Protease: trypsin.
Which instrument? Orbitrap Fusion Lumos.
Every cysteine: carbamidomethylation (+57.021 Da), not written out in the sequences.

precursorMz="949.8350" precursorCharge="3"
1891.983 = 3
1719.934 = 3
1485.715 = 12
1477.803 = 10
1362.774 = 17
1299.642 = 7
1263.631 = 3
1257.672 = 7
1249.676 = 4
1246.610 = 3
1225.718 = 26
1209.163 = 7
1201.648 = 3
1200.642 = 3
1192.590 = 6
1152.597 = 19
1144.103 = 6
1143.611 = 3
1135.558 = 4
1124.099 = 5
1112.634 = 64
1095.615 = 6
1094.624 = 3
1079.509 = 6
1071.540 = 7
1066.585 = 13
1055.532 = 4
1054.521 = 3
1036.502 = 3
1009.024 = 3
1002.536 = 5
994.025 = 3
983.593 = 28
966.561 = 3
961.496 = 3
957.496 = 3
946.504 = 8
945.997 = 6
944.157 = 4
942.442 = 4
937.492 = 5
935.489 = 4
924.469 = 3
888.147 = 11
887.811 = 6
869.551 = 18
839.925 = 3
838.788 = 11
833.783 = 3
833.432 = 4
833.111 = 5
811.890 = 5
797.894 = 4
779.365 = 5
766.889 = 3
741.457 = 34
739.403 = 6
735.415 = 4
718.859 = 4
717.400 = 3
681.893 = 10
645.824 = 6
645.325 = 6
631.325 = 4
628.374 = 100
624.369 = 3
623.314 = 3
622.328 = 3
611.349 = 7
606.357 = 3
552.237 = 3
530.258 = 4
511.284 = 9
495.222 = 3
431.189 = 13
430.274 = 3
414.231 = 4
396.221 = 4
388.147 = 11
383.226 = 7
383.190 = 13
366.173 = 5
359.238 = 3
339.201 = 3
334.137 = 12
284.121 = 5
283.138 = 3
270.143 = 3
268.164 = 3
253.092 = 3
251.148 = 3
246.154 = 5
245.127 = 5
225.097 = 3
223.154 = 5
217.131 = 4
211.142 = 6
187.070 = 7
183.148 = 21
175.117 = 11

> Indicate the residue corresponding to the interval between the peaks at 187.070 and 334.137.
The separation is 147.067, consistent with phenylalanine (F) at residue mass 147.068.

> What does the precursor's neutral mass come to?
A neutral mass of 2846.483 Da follows from (m/z − 1.00728) × 3.

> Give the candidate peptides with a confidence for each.
1. ADFPIGDKLNGEIDHIENKIPTAIAR (prob. 99%)

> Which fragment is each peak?
m/z 175.117: y1
m/z 183.148: internal PI-CO
m/z 187.070: b2
m/z 211.142: internal PI
m/z 217.131: internal FP-CO
m/z 223.154: internal HI-CO
m/z 225.097: internal DH-CO
m/z 245.127: internal FP
m/z 246.154: y2
m/z 251.148: internal HI
m/z 253.092: internal DH
m/z 268.164: internal PIG
m/z 270.143: internal PTA
m/z 334.137: b3
m/z 359.238: y3
m/z 366.173: internal IDH
m/z 383.190: internal PIGD
m/z 383.226: internal IPTA
m/z 414.231: internal IGDK
m/z 430.274: y4
m/z 431.189: b4
m/z 511.284: internal PIGDK
m/z 611.349: y6-NH3
m/z 624.369: internal PIGDKL
m/z 628.374: y6
m/z 681.893: y12^2
m/z 739.403: y13^2
m/z 741.457: y7
m/z 811.890: b15^2
m/z 838.788: y23^3
m/z 869.551: y8
m/z 887.811: y24^3
m/z 888.147: y24^3 M+1
m/z 937.492: y17-NH3^2
m/z 944.157: prec-NH3^3
m/z 945.997: y17^2
m/z 946.504: y17^2 M+1
m/z 957.496: b9
m/z 966.561: y9-NH3
m/z 983.593: y9
m/z 994.025: y18-NH3^2
m/z 1002.536: y18^2
m/z 1054.521: b10-NH3
m/z 1055.532: b10-NH3 M+1
m/z 1066.585: y19^2
m/z 1071.540: b10
m/z 1094.624: y10-H2O
m/z 1095.615: y10-NH3
m/z 1112.634: y10
m/z 1124.099: y20^2
m/z 1143.611: y21-H2O^2
m/z 1144.103: y21-NH3^2
m/z 1200.642: y22-NH3^2
m/z 1209.163: y22^2
m/z 1225.718: y11
m/z 1257.672: y23^2
m/z 1362.774: y12
m/z 1477.803: y13
m/z 1485.715: b14
m/z 1719.934: y15